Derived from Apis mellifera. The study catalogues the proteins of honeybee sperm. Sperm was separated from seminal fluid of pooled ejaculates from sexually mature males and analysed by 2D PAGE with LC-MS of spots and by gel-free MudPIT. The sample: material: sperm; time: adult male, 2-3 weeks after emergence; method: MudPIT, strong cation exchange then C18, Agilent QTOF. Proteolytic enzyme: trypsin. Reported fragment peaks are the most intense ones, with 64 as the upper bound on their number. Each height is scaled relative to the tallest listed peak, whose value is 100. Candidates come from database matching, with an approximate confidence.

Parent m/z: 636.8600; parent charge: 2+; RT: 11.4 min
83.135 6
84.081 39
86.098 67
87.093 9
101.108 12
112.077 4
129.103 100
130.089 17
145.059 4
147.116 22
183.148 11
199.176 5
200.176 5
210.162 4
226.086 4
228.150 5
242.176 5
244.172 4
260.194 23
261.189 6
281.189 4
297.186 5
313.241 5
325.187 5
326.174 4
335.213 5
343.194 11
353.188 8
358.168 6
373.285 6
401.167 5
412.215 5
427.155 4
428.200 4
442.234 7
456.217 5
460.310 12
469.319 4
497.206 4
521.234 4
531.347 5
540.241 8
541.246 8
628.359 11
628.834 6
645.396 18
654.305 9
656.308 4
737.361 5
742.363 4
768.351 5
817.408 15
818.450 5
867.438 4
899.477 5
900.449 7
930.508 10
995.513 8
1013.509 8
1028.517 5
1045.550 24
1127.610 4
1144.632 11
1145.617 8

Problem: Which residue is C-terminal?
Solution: Lysine (K).

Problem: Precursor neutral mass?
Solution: Subtract 1.00728 from the m/z and multiply the result by 2: 1271.705 Da.

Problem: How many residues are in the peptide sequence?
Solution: Peptide length = 12 residues.

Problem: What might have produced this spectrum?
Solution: KVDLGDNASIIK (99%)

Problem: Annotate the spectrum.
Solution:
84.081  K-NH3 immonium
86.098  L/I immonium
101.108  a_1
129.103  y_1-H2O
130.089  y_1-NH3
147.116  y_1
200.176  a_2
210.162  b_2-H2O
260.194  y_2
325.187  b_3-H2O
326.174  b_3-NH3
343.194  b_3
373.285  y_3
401.167  int DLGD
460.310  y_4
531.347  y_5
628.359  precursor-NH3²⁺
645.396  y_6
742.363  b_7
817.408  y_8
900.449  b_9
930.508  y_9
995.513  b_10-H2O
1013.509  b_10
1028.517  y_10-NH3
1045.550  y_10
1127.610  y_11-NH3
1144.632  y_11
1145.617  y_11 isotope

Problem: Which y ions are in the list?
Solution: y1, y2, y3, y4, y5, y6, y8, y9, y10 and y11.

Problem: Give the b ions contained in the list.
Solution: b3, b7, b9 and b10.

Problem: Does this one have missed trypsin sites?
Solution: 1 missed: after K1.